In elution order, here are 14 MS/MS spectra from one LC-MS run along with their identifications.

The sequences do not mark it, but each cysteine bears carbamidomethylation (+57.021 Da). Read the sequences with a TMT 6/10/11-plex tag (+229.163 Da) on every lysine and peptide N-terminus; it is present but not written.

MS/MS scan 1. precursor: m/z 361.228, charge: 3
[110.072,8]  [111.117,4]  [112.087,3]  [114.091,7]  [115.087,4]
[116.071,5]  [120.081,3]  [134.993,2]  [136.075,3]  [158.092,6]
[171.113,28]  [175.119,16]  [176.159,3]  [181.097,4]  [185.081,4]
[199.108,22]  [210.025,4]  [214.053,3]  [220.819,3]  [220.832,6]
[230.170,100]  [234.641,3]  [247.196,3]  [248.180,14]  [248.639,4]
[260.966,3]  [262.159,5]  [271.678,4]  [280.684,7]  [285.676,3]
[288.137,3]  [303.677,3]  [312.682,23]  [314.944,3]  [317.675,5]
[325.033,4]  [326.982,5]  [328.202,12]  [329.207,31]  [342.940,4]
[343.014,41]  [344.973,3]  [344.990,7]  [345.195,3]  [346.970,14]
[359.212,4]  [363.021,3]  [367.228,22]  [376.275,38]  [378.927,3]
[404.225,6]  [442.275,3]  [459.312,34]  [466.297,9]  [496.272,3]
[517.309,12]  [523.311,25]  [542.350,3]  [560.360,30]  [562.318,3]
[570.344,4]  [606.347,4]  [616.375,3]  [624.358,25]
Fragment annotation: 110.072 [immonium H], 112.087 [immonium R-NH3], 158.092 [y1-NH3], 175.119 [y1], 230.170 [intact tag], 367.228 [b1], 404.225 [y3], 466.297 [b2], 517.309 [y4], 616.375 [y5]
Proposed peptides:
* HVVLQTR - highly likely
Intensity explained: 27% | Bond coverage: 5 of 6 | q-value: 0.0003

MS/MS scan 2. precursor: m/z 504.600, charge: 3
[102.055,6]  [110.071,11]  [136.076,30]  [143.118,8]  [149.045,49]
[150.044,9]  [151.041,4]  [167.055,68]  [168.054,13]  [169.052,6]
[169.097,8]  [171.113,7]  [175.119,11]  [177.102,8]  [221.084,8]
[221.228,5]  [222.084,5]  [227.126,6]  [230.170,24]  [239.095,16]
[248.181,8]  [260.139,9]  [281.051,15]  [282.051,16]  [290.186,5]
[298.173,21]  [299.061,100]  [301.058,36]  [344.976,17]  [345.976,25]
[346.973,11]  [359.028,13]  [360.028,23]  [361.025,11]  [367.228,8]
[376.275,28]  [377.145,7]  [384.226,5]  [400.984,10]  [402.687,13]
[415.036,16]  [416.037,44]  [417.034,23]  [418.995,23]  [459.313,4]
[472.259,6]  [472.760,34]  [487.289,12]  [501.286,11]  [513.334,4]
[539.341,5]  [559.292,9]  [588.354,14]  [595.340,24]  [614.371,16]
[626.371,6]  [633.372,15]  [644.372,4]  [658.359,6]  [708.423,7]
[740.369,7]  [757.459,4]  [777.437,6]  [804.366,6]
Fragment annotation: 102.055 [immonium E], 110.071 [immonium H], 175.119 [y1], 230.170 [intact tag], 298.173 [b3²⁺], 367.228 [b1], 402.687 [y6²⁺], 595.340 [b3], 708.423 [b4], 740.369 [y6-CH4SO], 804.366 [y6]
Proposed peptides:
* HIDLPQEM[+15.9949]QR - highly likely
Intensity explained: 14% | Bond coverage: 4 of 9 | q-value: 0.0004 | Species: Oceanidesulfovibrio marinus

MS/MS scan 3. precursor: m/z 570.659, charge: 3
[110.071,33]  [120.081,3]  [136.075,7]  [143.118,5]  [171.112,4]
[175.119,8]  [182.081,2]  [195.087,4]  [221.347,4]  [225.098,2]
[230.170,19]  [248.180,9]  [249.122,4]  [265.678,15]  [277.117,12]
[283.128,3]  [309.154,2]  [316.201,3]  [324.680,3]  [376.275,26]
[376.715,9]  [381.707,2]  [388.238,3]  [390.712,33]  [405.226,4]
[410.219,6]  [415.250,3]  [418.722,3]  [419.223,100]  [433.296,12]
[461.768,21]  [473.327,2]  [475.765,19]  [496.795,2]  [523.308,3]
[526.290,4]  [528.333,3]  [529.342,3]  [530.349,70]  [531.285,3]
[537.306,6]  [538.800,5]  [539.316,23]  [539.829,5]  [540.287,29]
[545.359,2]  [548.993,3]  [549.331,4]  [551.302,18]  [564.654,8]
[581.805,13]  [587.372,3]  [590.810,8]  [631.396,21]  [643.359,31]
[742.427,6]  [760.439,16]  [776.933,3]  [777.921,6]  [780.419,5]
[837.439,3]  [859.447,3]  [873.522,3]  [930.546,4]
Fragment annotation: 110.071 [immonium H], 143.118 [GI-CO internal], 171.112 [GI internal], 195.087 [HG internal], 230.170 [intact tag], 265.678 [y3²⁺], 316.201 [y4²⁺], 376.275 [y1], 381.707 [b5-H2O²⁺], 390.712 [b5²⁺], 410.219 [b6-H2O²⁺], 415.250 [b2], 419.223 [b6²⁺], 433.296 [y2], 475.765 [b7²⁺], 528.333 [b3], 530.349 [y3], 531.285 [b8-H2O²⁺], 540.287 [b8²⁺], 564.654 [precursor-H2O³⁺], 581.805 [b9-H2O²⁺], 590.810 [b9²⁺], 631.396 [y4], 643.359 [b4], 742.427 [y5-H2O], 760.439 [y5], 780.419 [b5], 837.439 [b6], 873.522 [y6], 930.546 [y7]
Proposed peptides:
* NALDHGIETPGK - almost certain
Intensity explained: 72% | Bond coverage: 10 of 11 | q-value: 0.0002

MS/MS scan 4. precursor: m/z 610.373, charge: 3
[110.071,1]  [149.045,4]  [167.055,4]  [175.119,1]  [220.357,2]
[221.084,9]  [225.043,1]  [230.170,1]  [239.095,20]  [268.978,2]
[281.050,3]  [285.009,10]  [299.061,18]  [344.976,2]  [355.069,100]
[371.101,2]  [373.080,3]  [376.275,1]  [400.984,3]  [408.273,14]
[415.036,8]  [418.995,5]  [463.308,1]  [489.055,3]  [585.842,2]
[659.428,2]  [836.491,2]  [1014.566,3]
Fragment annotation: 230.170 [intact tag], 376.275 [y1], 408.273 [b3²⁺], 463.308 [y2], 585.842 [b6²⁺], 659.428 [y4], 1014.566 [y7]
Proposed peptides:
* LKDPEEPVSK - highly likely
Intensity explained: 11% | Bond coverage: 4 of 9 | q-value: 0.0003 | Species: Oceanidesulfovibrio marinus

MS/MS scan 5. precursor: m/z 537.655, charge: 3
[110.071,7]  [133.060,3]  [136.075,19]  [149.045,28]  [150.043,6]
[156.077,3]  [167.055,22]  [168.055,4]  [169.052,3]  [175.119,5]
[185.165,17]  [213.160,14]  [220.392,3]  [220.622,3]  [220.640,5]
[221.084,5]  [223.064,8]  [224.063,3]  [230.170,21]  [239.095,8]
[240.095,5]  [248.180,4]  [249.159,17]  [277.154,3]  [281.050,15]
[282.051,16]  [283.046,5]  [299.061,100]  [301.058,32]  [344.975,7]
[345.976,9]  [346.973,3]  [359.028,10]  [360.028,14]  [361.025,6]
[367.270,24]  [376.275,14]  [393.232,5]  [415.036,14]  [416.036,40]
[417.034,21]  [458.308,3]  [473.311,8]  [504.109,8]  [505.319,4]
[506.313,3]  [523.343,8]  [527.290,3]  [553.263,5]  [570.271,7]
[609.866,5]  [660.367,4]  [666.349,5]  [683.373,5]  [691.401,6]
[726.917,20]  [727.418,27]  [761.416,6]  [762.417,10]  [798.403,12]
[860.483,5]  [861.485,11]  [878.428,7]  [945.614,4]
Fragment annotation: 136.075 [immonium Y], 230.170 [intact tag], 367.270 [y2²⁺], 376.275 [y1], 393.232 [b1], 473.311 [y4²⁺], 553.263 [b2], 609.866 [y6²⁺], 666.349 [b3], 878.428 [b5], 945.614 [y4]
Proposed peptides:
* YCIPDKK - highly likely
Intensity explained: 16% | Bond coverage: 5 of 6 | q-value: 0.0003 | Species: Oceanidesulfovibrio marinus

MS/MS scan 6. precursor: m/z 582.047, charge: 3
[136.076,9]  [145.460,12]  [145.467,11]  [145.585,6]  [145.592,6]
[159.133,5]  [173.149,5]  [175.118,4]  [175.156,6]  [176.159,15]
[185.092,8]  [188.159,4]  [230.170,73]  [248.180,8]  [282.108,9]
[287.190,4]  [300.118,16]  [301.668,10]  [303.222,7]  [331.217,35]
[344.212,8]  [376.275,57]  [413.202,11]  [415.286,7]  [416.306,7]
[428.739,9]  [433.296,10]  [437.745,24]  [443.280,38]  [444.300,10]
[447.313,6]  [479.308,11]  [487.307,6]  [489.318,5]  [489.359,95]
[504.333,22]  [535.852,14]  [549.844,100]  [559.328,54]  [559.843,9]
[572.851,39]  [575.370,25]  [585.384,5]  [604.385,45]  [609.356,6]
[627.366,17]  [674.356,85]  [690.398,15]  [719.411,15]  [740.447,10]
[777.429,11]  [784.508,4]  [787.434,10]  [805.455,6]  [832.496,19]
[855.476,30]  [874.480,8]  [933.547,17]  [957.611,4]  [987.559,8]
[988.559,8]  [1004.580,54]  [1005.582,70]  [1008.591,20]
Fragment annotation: 230.170 [intact tag], 376.275 [y1], 447.313 [y2], 479.308 [b5²⁺], 535.852 [b6²⁺], 575.370 [y3], 585.384 [b7²⁺], 957.611 [b5]
Proposed peptides:
* KAEAVLVQAK - highly likely
Intensity explained: 15% | Bond coverage: 5 of 9 | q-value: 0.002

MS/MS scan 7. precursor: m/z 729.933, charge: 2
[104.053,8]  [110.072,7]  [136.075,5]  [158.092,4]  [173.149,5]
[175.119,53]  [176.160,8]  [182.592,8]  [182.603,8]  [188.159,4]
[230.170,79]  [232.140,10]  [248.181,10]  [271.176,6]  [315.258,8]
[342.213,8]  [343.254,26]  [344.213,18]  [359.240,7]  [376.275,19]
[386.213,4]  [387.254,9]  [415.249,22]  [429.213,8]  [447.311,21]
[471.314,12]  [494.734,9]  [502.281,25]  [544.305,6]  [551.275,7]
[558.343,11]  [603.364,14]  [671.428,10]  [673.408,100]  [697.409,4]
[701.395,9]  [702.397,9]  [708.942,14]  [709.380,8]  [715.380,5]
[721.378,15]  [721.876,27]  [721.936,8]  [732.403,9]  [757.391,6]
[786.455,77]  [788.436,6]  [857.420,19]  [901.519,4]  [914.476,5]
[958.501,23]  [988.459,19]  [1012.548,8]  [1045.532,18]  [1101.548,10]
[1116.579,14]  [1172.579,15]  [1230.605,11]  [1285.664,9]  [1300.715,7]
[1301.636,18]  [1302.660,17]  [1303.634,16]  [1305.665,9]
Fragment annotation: 230.170 [intact tag], 315.258 [a1], 343.254 [b1], 376.275 [y1], 447.311 [y2], 471.314 [b2], 558.343 [b3], 671.428 [b4], 673.408 [y4], 786.455 [b5], 788.436 [y5], 901.519 [y6], 1012.548 [b7]
Proposed peptides:
* LQSLDPEAK - almost certain
Intensity explained: 39% | Bond coverage: 7 of 8 | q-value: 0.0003
Probably mixed in: NASPEEMIAIR/2 at m/z 730.39, with 175.119 [y1], 359.240 [y3], 415.249 [b2], 502.281 [b3], 603.364 [y5], 732.403 [y6], 857.420 [b6], 958.501 [y8], 988.459 [b7], 1045.532 [y9], 1101.548 [b8], 1172.579 [b9], 1285.664 [b10]

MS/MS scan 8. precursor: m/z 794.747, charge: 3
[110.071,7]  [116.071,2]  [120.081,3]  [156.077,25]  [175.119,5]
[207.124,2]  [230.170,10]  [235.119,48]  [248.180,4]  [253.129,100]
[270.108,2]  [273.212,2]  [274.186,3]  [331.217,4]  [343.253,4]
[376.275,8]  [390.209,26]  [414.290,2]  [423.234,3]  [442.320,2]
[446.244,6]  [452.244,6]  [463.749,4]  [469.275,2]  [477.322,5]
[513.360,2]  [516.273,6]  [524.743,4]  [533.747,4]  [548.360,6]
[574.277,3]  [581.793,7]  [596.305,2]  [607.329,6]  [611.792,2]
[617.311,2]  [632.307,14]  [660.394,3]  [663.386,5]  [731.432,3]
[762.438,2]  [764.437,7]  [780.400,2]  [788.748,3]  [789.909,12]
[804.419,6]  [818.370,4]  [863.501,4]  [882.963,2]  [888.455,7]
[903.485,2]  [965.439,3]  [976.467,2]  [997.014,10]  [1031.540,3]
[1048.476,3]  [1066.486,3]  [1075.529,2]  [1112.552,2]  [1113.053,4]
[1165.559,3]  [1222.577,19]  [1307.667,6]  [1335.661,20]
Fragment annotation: 120.081 [immonium F], 175.119 [y1], 230.170 [intact tag], 331.217 [b1], 390.209 [y4], 463.749 [b5²⁺], 596.305 [b9-NH3²⁺], 607.329 [b3], 788.748 [precursor-H2O³⁺], 789.909 [b13²⁺], 804.419 [y8], 882.963 [b15²⁺], 888.455 [y18²⁺], 976.467 [y10], 997.014 [b17²⁺], 1075.529 [y11]
Proposed peptides:
* TFEYRPGAGVVGDVSIDGGTR - highly likely
Intensity explained: 21% | Bond coverage: 9 of 20 | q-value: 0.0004

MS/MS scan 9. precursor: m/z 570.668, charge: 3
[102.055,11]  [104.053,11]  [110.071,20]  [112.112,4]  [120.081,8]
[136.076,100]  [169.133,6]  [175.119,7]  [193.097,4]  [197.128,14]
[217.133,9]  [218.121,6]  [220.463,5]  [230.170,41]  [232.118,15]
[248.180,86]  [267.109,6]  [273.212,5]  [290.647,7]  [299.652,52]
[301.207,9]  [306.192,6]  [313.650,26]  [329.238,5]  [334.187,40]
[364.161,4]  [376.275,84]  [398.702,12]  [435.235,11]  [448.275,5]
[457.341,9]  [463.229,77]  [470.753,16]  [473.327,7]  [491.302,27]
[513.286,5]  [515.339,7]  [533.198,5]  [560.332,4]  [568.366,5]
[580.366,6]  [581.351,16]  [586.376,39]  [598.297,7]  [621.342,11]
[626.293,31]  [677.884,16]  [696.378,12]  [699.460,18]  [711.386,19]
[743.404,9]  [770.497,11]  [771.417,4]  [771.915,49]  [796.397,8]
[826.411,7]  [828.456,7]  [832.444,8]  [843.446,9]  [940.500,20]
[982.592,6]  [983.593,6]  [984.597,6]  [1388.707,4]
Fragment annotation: 110.071 [immonium H], 120.081 [immonium F], 175.119 [y1], 230.170 [intact tag], 329.238 [b1], 470.753 [y8²⁺], 515.339 [b3], 568.366 [b4-H2O], 581.351 [y5], 586.376 [b4], 696.378 [y6], 699.460 [b5], 770.497 [b6], 843.446 [y7], 940.500 [y8]
Proposed peptides:
* VVSAIAPFDGHVLR - almost certain
Intensity explained: 21% | Bond coverage: 9 of 13 | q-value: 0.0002 | Species: Oceanidesulfovibrio marinus

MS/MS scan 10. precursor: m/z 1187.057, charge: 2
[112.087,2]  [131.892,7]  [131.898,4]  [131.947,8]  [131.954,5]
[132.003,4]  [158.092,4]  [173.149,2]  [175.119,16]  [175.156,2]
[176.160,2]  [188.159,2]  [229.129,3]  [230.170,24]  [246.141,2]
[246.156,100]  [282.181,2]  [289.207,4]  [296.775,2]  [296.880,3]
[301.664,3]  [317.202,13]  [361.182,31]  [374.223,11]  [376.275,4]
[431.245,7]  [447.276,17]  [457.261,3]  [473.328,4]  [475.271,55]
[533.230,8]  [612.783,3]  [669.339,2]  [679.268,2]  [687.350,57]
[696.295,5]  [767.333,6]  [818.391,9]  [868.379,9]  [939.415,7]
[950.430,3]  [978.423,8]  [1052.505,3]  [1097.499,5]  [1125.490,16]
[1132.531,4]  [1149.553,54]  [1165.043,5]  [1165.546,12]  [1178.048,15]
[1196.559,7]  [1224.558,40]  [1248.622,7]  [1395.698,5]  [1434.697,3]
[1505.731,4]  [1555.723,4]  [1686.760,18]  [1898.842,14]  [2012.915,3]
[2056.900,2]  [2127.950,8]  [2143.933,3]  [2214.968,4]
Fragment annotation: 112.087 [immonium R-NH3], 158.092 [y1-NH3], 175.119 [y1], 229.129 [y2-NH3], 230.170 [intact tag], 246.156 [y2], 282.181 [PLA internal], 289.207 [a1], 317.202 [b1], 361.182 [y3], 374.223 [b2], 447.276 [a3], 457.261 [b3-H2O], 475.271 [b3], 533.230 [y5], 669.339 [b5-H2O], 679.268 [y6-NH3], 687.350 [b5], 696.295 [y6], 767.333 [y7], 818.391 [b6], 868.379 [y8], 939.415 [y9], 950.430 [a7], 978.423 [b7], 1052.505 [y10], 1097.499 [a8], 1125.490 [b8], 1132.531 [y11-NH3], 1149.553 [y11], 1178.048 [precursor-H2O²⁺], 1196.559 [a9], 1224.558 [b9], 1248.622 [y12], 1395.698 [y13], 1434.697 [b11], 1505.731 [b12], 1555.723 [y14], 1686.760 [y15], 1898.842 [y17], 2012.915 [b17], 2056.900 [y19], 2127.950 [b18]
Proposed peptides:
* SGTPDMCFVPLATAYGDDAR - almost certain
Intensity explained: 88% | Bond coverage: 17 of 19 | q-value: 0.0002 | Species: Oceanidesulfovibrio marinus

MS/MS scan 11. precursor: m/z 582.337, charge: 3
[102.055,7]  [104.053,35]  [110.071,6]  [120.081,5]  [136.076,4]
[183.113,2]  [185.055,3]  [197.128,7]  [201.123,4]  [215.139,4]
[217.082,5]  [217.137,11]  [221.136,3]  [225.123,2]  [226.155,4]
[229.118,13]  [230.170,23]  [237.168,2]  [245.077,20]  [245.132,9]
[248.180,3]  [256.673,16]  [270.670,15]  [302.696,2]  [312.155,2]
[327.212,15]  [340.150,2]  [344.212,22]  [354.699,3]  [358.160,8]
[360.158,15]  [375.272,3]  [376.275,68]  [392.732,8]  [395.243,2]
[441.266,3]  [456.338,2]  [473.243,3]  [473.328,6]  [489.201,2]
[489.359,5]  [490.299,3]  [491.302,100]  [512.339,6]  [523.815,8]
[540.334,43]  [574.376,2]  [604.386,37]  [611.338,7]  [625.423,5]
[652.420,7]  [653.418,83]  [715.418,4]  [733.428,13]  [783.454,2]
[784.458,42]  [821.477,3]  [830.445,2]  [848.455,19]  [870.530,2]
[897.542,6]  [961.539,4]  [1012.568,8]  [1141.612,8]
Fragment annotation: 102.055 [immonium E], 104.053 [immonium M], 197.128 [PV internal], 201.123 [LD-CO internal], 217.082 [DE-CO internal], 217.137 [IM-CO internal], 229.118 [LD internal], 230.170 [intact tag], 245.077 [DE internal], 245.132 [IM internal], 302.696 [y3²⁺], 340.150 [LDE-H2O internal], 344.212 [b1], 358.160 [LDE internal], 360.158 [MLD internal], 376.275 [y1], 441.266 [b2], 473.243 [IMLD internal], 489.201 [MLDE internal], 491.302 [y2], 512.339 [a3], 540.334 [b3], 604.386 [y3], 625.423 [a4], 653.418 [b4], 715.418 [y4-H2O], 733.428 [y4], 784.458 [b5], 830.445 [y5-H2O], 848.455 [y5], 897.542 [b6], 961.539 [y6], 1012.568 [b7], 1141.612 [b8]
Proposed peptides:
* NPVIMLDEIDK - almost certain
Intensity explained: 81% | Bond coverage: 10 of 10 | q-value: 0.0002 | Species: Oceanidesulfovibrio marinus

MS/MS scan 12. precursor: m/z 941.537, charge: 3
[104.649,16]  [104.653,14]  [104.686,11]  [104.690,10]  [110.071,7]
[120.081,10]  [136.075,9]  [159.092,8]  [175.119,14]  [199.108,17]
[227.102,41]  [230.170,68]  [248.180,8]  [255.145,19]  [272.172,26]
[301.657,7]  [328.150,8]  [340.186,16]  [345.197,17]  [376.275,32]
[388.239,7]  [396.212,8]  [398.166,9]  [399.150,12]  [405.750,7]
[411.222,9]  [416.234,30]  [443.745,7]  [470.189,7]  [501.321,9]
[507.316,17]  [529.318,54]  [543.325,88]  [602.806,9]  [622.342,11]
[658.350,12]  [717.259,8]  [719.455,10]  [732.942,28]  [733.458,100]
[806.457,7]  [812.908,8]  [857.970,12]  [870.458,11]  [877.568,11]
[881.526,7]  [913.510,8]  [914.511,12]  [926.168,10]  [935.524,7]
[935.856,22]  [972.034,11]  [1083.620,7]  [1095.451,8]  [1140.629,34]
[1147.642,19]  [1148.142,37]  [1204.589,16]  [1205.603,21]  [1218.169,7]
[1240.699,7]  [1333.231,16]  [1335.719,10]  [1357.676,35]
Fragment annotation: 175.119 [y1], 199.108 [PT internal], 230.170 [intact tag], 255.145 [y2-NH3], 272.172 [y2], 345.197 [b1], 388.239 [a2], 416.234 [b2], 501.321 [a3], 529.318 [b3], 543.325 [y5], 658.350 [y6], 733.458 [b10²⁺], 857.970 [y13²⁺], 881.526 [b7], 914.511 [y14²⁺], 935.524 [precursor-H2O³⁺], 935.856 [precursor-NH3³⁺], 1140.629 [b17²⁺], 1147.642 [y19²⁺], 1148.142 [y19²⁺ isotope], 1218.169 [b19-NH3²⁺], 1357.676 [y12]
Proposed peptides:
* DALPALANLKPTCVLEDATVPR - almost certain
Intensity explained: 57% | Bond coverage: 11 of 21 | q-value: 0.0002 | Species: Oceanidesulfovibrio marinus

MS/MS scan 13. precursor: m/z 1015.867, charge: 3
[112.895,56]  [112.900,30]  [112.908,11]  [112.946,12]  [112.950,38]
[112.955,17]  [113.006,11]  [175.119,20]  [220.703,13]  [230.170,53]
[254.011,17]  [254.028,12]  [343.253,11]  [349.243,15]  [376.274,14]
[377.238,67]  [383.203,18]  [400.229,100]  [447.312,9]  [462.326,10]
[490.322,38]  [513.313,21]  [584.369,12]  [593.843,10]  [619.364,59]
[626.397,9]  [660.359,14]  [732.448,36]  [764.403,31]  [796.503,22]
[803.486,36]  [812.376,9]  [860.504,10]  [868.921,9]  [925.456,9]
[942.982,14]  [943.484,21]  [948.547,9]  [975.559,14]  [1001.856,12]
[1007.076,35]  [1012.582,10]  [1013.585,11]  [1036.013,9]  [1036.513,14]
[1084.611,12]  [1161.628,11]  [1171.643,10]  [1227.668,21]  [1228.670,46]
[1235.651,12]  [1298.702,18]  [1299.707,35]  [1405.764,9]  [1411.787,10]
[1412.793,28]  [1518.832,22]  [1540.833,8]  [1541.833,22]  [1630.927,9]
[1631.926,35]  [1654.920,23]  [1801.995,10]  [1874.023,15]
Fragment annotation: 175.119 [y1], 230.170 [intact tag], 343.253 [b1], 593.843 [b9²⁺], 660.359 [b4], 764.403 [b12²⁺], 942.982 [b15²⁺], 943.484 [b15²⁺ isotope], 975.559 [y9], 1036.013 [b17²⁺], 1036.513 [b17²⁺ isotope], 1161.628 [y11]
Proposed peptides:
* LMADVVTARPEDLEDADAIIFGTPTR - highly likely
Intensity explained: 16% | Bond coverage: 7 of 25 | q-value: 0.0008
Probably mixed in: FIELAGSASEGLLLPAGR/2 at m/z 1015.58, with 400.229 [y4], 490.322 [b2], 513.313 [y5], 619.364 [b3], 626.397 [y6], 732.448 [b4], 796.503 [y8], 803.486 [b5], 860.504 [b6], 1012.582 [y10], 1227.668 [y13], 1298.702 [y14], 1411.787 [y15], 1540.833 [y16], 1630.927 [b14]

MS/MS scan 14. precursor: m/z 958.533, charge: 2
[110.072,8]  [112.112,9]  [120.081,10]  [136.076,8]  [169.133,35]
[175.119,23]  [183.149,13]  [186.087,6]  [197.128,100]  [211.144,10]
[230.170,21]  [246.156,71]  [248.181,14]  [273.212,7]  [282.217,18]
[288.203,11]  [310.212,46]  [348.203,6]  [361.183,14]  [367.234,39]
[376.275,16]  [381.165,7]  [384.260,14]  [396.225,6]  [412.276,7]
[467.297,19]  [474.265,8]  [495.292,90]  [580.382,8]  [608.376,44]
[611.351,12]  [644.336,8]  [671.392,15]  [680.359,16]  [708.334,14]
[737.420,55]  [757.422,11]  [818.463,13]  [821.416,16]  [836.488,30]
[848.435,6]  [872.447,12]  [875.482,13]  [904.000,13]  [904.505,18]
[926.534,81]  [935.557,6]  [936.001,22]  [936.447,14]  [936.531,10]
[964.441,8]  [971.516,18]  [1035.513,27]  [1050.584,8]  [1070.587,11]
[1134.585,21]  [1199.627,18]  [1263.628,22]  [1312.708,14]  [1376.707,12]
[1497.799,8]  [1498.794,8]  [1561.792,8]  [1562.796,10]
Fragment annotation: 120.081 [immonium F], 175.119 [y1], 230.170 [intact tag], 288.203 [y2], 611.351 [y5], 875.482 [b6], 926.534 [precursor-CH4SO²⁺]
Proposed peptides:
* GFLNVDIM[+15.9949]GLPPELR - highly likely
Intensity explained: 13% | Bond coverage: 4 of 14 | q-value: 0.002 | Species: Oceanidesulfovibrio marinus

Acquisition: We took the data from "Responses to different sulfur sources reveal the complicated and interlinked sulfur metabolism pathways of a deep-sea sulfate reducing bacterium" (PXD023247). Material from Oceanidesulfovibrio marinus was analysed. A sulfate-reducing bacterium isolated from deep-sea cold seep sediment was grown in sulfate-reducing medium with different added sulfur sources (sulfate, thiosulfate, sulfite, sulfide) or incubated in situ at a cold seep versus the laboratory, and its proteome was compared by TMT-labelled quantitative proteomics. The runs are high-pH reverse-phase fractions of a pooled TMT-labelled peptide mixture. Sample conditions: run type: fraction series; strain: CS1; material: cells. Proteins were cut into peptides with trypsin. The measurements used Q Exactive Plus as the mass spectrometer and HCD for fragmentation.